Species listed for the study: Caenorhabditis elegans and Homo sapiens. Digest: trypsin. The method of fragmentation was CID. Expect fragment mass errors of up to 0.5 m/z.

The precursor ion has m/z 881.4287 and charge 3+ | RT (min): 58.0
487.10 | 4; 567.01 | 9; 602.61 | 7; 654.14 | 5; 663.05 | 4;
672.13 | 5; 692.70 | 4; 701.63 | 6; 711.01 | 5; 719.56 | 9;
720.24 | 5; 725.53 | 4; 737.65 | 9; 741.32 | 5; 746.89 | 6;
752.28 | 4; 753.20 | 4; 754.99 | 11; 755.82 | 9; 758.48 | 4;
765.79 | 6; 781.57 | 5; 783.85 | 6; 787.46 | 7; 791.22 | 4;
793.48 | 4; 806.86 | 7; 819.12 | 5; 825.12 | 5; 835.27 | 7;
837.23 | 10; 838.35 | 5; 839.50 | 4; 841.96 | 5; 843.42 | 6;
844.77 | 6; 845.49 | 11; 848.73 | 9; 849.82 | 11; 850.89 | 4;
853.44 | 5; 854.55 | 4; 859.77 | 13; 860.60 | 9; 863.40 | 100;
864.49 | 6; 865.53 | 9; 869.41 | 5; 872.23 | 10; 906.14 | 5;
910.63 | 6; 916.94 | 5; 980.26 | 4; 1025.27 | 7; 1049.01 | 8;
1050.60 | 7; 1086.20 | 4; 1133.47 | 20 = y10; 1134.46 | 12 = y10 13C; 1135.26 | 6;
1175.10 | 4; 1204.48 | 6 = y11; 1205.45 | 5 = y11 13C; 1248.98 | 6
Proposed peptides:
#1 SDLKDLYASM[+15.9949]GQIAPDSQIDAM[+15.9949]IK, probability 90%
PTMs: oxidation on M10 and oxidation on M22; Formula: C112H184N28O41S2; Theoretical neutral mass: 2641.2615 Da; Bond coverage: 2 of 23; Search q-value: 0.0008